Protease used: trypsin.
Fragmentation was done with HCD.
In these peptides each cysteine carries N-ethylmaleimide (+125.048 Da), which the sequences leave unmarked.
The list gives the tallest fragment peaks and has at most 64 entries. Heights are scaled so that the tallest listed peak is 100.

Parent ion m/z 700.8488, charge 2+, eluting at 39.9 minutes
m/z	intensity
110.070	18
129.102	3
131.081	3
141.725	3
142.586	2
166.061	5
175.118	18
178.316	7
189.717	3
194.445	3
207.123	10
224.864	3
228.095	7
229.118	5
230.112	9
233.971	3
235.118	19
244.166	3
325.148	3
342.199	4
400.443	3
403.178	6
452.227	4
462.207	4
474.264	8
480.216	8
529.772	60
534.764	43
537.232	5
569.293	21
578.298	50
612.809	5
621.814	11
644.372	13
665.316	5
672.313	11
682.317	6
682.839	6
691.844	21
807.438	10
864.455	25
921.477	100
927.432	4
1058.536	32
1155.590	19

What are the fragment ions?
175.118 is y1, 474.264 is y4, 644.372 is y6, 807.438 is y7, 864.455 is y8, 921.477 is y9, 1058.536 is y10, 529.772 is y10²⁺, 1155.590 is y11, 578.298 is y11²⁺, 621.814 is y12²⁺, 480.216 is b5, 927.432 is b10, 569.293 is y11-H2O²⁺, 612.809 is y12-H2O²⁺, 228.095 is b3-H2O, 325.148 is b4-H2O, 462.207 is b5-H2O, 131.081 is a2, 452.227 is a5, 691.844 is prec-H2O²⁺, 207.123 is internal-PH-CO, 235.118 is internal-PH, 110.070 is immonium H

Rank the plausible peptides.
GTSPHGGYGLGLER
How sure: high